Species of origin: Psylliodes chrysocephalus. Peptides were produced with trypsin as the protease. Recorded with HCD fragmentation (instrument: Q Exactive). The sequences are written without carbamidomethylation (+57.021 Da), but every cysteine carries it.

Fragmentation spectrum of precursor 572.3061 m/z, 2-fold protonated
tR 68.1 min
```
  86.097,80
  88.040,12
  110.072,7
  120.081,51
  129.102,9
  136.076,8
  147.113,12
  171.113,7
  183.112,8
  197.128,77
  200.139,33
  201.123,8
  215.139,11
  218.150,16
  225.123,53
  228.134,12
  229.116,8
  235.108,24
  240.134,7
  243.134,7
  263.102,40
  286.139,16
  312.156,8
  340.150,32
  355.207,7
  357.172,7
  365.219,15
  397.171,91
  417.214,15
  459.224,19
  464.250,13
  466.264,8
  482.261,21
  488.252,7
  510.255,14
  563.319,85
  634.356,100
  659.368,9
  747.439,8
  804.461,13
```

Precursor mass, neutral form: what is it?
1142.598 Da; that is (m/z − 1.00728) times 2.

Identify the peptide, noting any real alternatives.
[Gln->pyro-Glu]-QIDGLAPTFAK
Conf.: 99%

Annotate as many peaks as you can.
ion	m/z
y6	634.36
b4	397.17
y5	563.32
imm(L/I)	86.10
a2	197.13
b2	225.12
imm(F)	120.08
y2-18	200.14
b3	340.15
a5	482.26
y2	218.15
int IDG	286.14
y3	365.22
int APTF	417.21
b5	510.26
y8	804.46
y1	147.11
imm(D)	88.04
y1-18	129.10
y7	747.44
y2-17	201.12
int ID	229.12
a3	312.16
y4	466.26
int GL	171.11

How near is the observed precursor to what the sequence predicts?
The mass error is +0.4 ppm, as the calculated m/z is 572.3059.

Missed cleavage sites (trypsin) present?
No missed cleavages.

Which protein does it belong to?
non-specific serine/threonine protein kinase (PSYICH_LOCUS4557, A0A9P0CR31), residues 113 to 123.